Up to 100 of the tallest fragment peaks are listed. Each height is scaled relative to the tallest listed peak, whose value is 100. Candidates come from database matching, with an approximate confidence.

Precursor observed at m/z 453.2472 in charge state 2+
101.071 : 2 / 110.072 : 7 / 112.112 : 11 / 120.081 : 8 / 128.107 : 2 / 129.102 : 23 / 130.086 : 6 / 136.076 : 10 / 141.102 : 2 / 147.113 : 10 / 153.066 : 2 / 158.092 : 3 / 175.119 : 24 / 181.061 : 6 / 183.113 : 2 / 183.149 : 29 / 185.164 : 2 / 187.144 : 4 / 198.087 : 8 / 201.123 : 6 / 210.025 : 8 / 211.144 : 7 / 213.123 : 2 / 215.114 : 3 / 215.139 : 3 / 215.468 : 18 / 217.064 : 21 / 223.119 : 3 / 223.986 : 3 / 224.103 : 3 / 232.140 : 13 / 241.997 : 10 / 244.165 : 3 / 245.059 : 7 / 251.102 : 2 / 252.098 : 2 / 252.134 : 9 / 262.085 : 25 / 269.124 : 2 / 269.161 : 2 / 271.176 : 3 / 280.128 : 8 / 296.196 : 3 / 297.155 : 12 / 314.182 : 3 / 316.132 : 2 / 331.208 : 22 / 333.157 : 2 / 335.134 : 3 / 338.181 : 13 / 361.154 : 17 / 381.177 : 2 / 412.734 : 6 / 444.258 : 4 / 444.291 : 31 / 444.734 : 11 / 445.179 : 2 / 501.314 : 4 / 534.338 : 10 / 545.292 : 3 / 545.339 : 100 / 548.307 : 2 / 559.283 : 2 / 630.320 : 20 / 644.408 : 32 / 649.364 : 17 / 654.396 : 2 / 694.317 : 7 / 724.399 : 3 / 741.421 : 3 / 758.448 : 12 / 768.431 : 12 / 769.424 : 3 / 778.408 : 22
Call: M[Oxidation]NVTIVGR
Confidence: 0.99
Elemental formula: C37H68N12O12S; Monoisotopic mass: 904.4800 Da; Mass error: -0.2 ppm; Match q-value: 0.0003; Protein: Ribosome hibernation promoting factor (NAMH_0838, B9L9D3)
Peak assignments:
y1-NH3 158.092
y1 175.119
internal VT-H2O 183.113
internal TI-CO 187.144
b2-CH4SO 198.087
internal VT 201.123
y2-NH3 215.114
internal TI 215.139
y2 232.140
b2-NH3 245.059
b2 262.085
b3-CH4SO 297.155
y3-NH3 314.182
y3 331.208
a3 333.157
b3 361.154
y4 444.291
precursor-NH3++ 444.734
b4-NH3 445.179
y5 545.339
y6 644.408
y7-NH3 741.421
y7 758.448

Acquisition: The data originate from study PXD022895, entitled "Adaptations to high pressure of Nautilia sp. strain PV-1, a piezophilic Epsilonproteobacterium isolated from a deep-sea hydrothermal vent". Organism: Nautilia sp. PV-1. Recorded for this sample: strain: PV-1; material: cells; genome: NZ_CP026530. The protease here was trypsin. MS used: Q Exactive HF.